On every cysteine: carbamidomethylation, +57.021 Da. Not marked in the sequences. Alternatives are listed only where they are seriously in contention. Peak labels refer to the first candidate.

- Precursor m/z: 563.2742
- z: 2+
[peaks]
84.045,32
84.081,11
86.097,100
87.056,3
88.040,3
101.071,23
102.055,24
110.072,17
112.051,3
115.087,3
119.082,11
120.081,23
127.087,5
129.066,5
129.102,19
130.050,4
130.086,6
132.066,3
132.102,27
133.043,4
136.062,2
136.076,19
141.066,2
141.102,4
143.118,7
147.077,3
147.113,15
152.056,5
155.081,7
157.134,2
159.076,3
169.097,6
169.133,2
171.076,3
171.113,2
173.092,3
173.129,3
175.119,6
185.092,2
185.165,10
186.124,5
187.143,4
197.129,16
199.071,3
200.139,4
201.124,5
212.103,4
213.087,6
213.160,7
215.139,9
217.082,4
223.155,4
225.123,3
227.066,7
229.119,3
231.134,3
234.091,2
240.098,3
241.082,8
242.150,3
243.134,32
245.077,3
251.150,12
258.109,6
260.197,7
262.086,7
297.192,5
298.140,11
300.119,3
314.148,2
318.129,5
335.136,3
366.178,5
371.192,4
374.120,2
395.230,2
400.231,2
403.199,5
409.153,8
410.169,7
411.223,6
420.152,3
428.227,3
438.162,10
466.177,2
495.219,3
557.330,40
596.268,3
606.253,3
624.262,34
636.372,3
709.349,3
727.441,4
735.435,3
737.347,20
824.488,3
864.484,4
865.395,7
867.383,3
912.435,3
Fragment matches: 132.102: y1 +L, 251.150: b2 +LH, 366.178: b3 +D, 495.219: b4 +E, 624.262: b5 +E, 737.347: b6 +I, 243.134: y2-H2O, 371.192: y3-H2O, 606.253: b5-H2O, 223.155: a2, 596.268: a5, 709.349: a6, 374.120: int DEE, 84.045: immonium E-H2O, 86.097: immonium L/I, 88.040: immonium D, 101.071: immonium Q, 102.055: immonium E, 110.072: immonium H
Interpretation: LHDEEIQEL
Assignment confidence: 99%
Modified residues: none | Monoisotopic mass: 1124.5350 Da | Explained intensity: 43% | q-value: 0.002 | Organism: Mus musculus | Measured neutral mass: 1124.534 Da | Peptide ends: one end was not made by the enzyme | Residues whose order the peaks leave open: L1-H2, Q7-E8

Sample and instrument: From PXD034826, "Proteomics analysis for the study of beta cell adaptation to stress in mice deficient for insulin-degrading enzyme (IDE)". Species of origin: Mus musculus. Sample details: strain: NOD; material: pancreatic islets. The protein sample was treated with trypsin for digestion. The instrument in this experiment was timsTOF. Fragment m/z values are singly charged equivalents where a charge could be assigned, and as recorded otherwise.